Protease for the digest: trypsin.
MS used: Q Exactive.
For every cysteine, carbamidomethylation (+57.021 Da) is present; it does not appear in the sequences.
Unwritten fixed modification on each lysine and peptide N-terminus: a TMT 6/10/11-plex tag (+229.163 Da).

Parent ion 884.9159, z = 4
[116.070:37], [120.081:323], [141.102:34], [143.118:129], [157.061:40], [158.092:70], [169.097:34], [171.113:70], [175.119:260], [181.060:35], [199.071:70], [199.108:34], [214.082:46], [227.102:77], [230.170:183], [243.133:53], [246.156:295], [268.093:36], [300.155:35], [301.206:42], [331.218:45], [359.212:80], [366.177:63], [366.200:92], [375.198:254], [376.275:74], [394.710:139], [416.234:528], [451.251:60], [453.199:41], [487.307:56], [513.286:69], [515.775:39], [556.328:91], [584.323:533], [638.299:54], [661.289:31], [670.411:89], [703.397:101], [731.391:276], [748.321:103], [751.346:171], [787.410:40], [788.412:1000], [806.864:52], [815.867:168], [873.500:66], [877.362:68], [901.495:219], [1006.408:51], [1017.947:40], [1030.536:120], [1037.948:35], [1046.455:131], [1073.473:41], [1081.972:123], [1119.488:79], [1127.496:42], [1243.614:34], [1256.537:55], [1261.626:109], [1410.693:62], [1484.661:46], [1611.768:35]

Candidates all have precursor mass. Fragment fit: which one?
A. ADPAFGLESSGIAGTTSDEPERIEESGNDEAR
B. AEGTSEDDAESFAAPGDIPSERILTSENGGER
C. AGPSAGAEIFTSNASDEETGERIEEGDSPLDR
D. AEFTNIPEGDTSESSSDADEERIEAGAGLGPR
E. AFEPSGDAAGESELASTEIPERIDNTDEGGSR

The peptide is ADPAFGLESSGIAGTTSDEPERIEESGNDEAR (A). Matched ions (b and y): 23 for A, 4 for B, 2 for C, 2 for D and 2 for E.

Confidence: confident
Identified fragments: 175.119 -> y1, 246.156 -> y2, 375.198 -> y3, 661.289 -> y6, 748.321 -> y7, 877.362 -> y8, 1006.408 -> y9, 1119.488 -> y10, 638.299 -> y11++, 751.346 -> y13++, 815.867 -> y14++, 1017.947 -> y18++, 1046.455 -> y19++, 1081.972 -> y20++, 301.206 -> b1, 416.234 -> b2, 513.286 -> b3, 584.323 -> b4, 731.391 -> b5, 788.412 -> b6, 901.495 -> b7, 1030.536 -> b8, 1261.626 -> b11, 158.092 -> y1-NH3, 1484.661 -> y13-NH3, 806.864 -> y14-H2O++, 1037.948 -> y19-NH3++, 1243.614 -> b11-H2O, 556.328 -> a4, 703.397 -> a5, 873.500 -> a7, 141.102 -> PA-CO internal, 143.118 -> GL-CO internal, 169.097 -> PA internal, 171.113 -> GL internal, 199.108 -> EP-CO internal, 227.102 -> EP internal, 243.133 -> LE internal, 300.155 -> GLE internal, 120.081 -> imm F, 230.170 -> intact tag